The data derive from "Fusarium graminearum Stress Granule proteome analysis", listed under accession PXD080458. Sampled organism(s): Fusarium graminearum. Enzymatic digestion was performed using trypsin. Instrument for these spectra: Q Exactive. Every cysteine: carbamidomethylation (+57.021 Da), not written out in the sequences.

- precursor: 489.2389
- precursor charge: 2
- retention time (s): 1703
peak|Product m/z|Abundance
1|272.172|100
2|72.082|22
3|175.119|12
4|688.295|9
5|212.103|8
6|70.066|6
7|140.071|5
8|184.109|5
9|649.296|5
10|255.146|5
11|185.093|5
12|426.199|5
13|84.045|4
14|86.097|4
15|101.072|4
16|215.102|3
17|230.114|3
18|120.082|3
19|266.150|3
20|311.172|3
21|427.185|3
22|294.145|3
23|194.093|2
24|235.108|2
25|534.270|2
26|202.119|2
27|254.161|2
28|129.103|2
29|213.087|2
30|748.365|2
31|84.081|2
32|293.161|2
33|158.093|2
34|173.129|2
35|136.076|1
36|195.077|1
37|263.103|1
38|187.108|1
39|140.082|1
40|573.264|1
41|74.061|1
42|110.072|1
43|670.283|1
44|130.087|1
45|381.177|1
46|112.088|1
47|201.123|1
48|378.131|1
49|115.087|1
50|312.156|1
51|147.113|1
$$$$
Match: QTVDFDPR, 99%
PTMs: none | Molecular formula: C42H64N12O15 | Monoisotopic mass: 976.4614 Da | Error: +1.9 ppm | Share of listed intensity explained: 83% | Backbone bonds with an ion: 5 of 7 | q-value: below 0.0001 | Protein match: Hyaluronan/mRNA-binding protein domain-containing protein (FUG_LOCUS103866, A0A4E9E6Y0) | Species: Gibberella zeae | Precursor neutral mass: 976.463 Da | Stretches of unproven order: Q1-T2, F5-D6
Explained peaks: y2 (272.172), imm V (72.082), y1 (175.119), b6-H2O (688.295), b2-H2O (212.103), imm P (70.066), y5 (649.296), y2-NH3 (255.146), b4-H2O (426.199), imm Q-NH3 (84.045), a1 (101.072), internal VD (215.102), b2 (230.114), imm F (120.082), b3-H2O (311.172), b4-NH3 (427.185), internal DF-CO (235.108), y4 (534.270), a2 (202.119), y2-H2O (254.161), b2-NH3 (213.087), y6 (748.365), y1-NH3 (158.093), internal TV-CO (173.129), internal DF (263.103), internal VD-CO (187.108), b5-H2O (573.264), imm T (74.061), imm R-NH3 (112.088), internal TV (201.123), internal DFD (378.131), b3-NH3 (312.156)